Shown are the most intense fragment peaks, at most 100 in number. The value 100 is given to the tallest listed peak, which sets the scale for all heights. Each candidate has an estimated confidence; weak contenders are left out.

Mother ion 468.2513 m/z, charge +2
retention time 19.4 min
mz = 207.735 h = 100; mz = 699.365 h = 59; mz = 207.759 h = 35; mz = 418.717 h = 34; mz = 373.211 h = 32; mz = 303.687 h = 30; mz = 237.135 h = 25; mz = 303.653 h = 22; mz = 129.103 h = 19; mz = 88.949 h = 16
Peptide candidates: {"VHAGPTPEK": 0.90}
PTMs: none; Elemental formula: C41H66N12O13; Intensity explained: 45%; Stretches of unproven order: A3-T6, P7-K9
Explained peaks: 373.211: y3 | 699.365: y7 | 418.717: y8^2+ | 237.135: b2 | 129.103: y1-18

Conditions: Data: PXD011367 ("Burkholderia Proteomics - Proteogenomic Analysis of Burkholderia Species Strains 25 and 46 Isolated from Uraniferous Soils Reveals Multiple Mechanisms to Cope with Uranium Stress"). Biological source: Burkholderia sp. H5.7(2011). Two Burkholderia strains isolated from uranium-contaminated soil were grown in microcosms with or without uranyl nitrate to study how they cope with uranium stress. Cell proteomes from treated and untreated cultures at day 1, the time of maximum uranium depletion, were compared by label-free shotgun proteomics alongside genome sequencing. Experimental condition: strain: SRS-46; genome: SAMN08567954; material: cells; treatment: uranyl nitrate; dose: 1000 µM uranium; time: 1 day; medium: 4 M medium with 0.04% yeast extract. Peptides were generated by digestion with trypsin. Instrument | Q Exactive.